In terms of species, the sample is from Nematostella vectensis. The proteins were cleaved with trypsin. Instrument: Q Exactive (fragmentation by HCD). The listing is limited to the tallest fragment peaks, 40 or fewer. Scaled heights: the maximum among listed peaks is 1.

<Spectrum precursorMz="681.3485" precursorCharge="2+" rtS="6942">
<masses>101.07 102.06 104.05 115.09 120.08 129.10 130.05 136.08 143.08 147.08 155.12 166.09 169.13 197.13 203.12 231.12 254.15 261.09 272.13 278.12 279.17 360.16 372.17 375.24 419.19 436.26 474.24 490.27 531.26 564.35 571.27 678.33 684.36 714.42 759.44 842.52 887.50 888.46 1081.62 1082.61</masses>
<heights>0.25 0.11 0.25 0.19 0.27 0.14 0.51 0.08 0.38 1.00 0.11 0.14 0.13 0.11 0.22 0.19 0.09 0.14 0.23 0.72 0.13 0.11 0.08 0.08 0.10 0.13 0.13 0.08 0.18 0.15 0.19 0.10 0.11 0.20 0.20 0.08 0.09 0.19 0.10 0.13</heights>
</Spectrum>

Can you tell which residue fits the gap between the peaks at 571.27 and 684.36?
The step is 113.09; leucine or isoleucine (L/I) has residue mass 113.08 and matches it.

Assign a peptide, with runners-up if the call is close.
* IAQEEIFGPVMQ (confidence 99%)

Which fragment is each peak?
147.08 y1 | 278.12 y2 | 474.24 y4 | 531.26 y5 | 678.33 y6 | 571.27 b5 | 684.36 b6 | 130.05 y1-NH3 | 261.09 y2-NH3 | 360.16 y3-NH3 | 169.13 internal-PV-CO | 197.13 internal-PV | 203.12 internal-VM-CO | 231.12 internal-VM | 254.15 internal-GPV | 101.07 imm. Q | 102.06 imm. E | 104.05 imm. M | 120.08 imm. F

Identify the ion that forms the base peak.
Ion: y1. m/z: 147.08. Corresponds to the last residue (Q), charge 1+.

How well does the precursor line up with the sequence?
m/z calculated: 681.3421. Resulting error: +9.4 ppm.

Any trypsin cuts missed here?
No site was missed.